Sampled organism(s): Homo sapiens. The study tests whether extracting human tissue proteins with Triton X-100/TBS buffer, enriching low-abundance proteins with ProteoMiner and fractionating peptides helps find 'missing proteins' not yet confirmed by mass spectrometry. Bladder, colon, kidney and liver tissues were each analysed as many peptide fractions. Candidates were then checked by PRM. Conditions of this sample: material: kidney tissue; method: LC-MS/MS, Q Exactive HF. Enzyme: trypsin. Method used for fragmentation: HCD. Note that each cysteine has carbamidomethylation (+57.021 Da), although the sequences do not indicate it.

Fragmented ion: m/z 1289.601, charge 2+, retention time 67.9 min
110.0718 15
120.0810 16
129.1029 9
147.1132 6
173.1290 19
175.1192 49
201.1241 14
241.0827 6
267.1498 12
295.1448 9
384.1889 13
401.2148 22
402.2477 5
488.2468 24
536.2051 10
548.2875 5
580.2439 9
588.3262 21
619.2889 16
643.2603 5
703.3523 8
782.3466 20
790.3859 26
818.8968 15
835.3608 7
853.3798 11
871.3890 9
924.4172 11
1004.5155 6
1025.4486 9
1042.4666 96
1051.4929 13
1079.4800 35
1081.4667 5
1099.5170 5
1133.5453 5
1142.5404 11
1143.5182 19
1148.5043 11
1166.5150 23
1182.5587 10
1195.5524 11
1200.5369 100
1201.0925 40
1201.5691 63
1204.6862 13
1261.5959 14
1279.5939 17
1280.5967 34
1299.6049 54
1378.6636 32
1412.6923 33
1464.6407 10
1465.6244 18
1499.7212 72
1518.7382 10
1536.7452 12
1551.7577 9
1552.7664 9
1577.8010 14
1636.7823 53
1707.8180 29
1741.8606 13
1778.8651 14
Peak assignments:
m/z 175.1192: y1+
m/z 401.2148: y3+
m/z 488.2468: y4+
m/z 619.2889: y5+
m/z 782.3466: y6+
m/z 1042.4666: y8+
m/z 1143.5182: y9+
m/z 1200.5369: y10+
m/z 1299.6049: y11+
m/z 1412.6923: y12+
m/z 1499.7212: y13+
m/z 1636.7823: y14+
m/z 818.8968: y14++
m/z 1707.8180: y15+
m/z 1778.8651: y16+
m/z 1142.5404: y21++
m/z 295.1448: b2+
m/z 871.3890: b8+
m/z 1079.4800: b10+
m/z 1166.5150: b11+
m/z 1279.5939: b12+
m/z 1378.6636: b13+
m/z 1536.7452: b15+
m/z 384.1889: y3-NH3+
m/z 1025.4486: y8-NH3+
m/z 580.2439: b5-H2O+
m/z 853.3798: b8-H2O+
m/z 924.4172: b9-H2O+
m/z 1148.5043: b11-H2O+
m/z 1261.5959: b12-H2O+
m/z 1518.7382: b15-H2O+
m/z 267.1498: a2+
m/z 1051.4929: a10+
m/z 1280.5967: prec-H2O++
m/z 173.1290: int(SL-CO)
m/z 201.1241: int(SL)
m/z 110.0718: imm(H)
m/z 120.0810: imm(F)
Match: FFSSETTAAHSLVGTPYYMSPER
Probability correct: 0.99
Molecular formula: C116H168N28O37S
Calculated mass: 2577.1846 Da
Intensity explained: 74%
Source protein: Serine/threonine-protein kinase Nek6 (NEK6, Q9HC98)
Location: 196-218
Taxon: Homo sapiens